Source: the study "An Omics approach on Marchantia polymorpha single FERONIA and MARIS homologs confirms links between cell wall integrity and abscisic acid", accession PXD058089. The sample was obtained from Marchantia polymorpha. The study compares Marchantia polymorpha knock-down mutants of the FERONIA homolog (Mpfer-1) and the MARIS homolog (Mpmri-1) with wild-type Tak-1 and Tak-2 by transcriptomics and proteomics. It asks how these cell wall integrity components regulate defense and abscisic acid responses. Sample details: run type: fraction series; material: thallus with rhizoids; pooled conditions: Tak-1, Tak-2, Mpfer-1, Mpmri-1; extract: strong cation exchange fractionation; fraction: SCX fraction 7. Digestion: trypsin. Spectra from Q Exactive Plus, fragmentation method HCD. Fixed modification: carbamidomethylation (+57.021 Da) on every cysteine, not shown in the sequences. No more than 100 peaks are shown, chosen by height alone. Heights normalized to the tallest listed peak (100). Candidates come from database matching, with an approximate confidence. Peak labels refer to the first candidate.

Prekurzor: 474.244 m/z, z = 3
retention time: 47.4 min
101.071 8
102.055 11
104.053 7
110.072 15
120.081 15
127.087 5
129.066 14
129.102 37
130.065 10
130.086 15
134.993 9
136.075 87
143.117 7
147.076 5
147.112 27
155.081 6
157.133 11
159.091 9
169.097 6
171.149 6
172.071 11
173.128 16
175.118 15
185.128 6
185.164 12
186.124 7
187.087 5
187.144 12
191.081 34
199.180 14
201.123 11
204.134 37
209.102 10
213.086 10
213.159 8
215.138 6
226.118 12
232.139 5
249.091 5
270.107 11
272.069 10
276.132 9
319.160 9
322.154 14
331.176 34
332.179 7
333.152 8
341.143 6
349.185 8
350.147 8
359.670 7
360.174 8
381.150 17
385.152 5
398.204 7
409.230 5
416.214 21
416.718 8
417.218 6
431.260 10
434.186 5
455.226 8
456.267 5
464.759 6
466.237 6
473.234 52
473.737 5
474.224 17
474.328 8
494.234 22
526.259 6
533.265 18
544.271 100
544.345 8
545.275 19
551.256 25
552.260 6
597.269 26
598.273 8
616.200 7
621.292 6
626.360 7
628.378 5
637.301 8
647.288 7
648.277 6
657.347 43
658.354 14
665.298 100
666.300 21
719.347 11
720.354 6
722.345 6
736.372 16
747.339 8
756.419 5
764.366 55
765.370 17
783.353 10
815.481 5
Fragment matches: 147.112 (y1 +K) | 204.134 (y2 +G) | 319.160 (y3 +D) | 416.214 (y4 +P) | 544.271 (y6 +AG) | 756.419 (y8 +VI) | 209.102 (b2 +HA) | 381.150 (b4 +GD) | 191.081 (b4(2+)) | 494.234 (b5 +L) | 551.256 (b6 +G) | 276.132 (b6(2+)) | 665.298 (b7 +N) | 333.152 (b7(2+)) | 764.366 (b8 +V) | 129.102 (y1-H2O) | 130.086 (y1-NH3) | 186.124 (y2-H2O) | 398.204 (y4-H2O) | 455.226 (y5-H2O) | 526.259 (y6-H2O) | 647.288 (b7-H2O) | 648.277 (b7-NH3) | 747.339 (b8-NH3) | 466.237 (b10-NH3(2+)) | 637.301 (a7) | 736.372 (a8) | 101.071 (int AG-CO) | 127.087 (int GP-CO) | 129.066 (int AG) | 155.081 (int GP) | 157.133 (int IA-CO) | 172.071 (int GN) | 185.128 (int IA) | 185.164 (int VI-CO) | 213.086 (int PD) | 213.159 (int VI) | 226.118 (int AGP) | 270.107 (int GPD) | 341.143 (int AGPD) | 110.072 (imm. H) | 417.218 (y4 M+1) | 545.275 (y6 M+1) | 552.260 (b6 M+1) | 666.300 (b7 M+1) | 765.370 (b8 M+1)
Potential peptides:
#1 HAGDLGNVIAGPDGK: confident, 99%
Modified residues: none | Elemental formula: C60H97N19O21 | Cleavages seen: 11 of 14 | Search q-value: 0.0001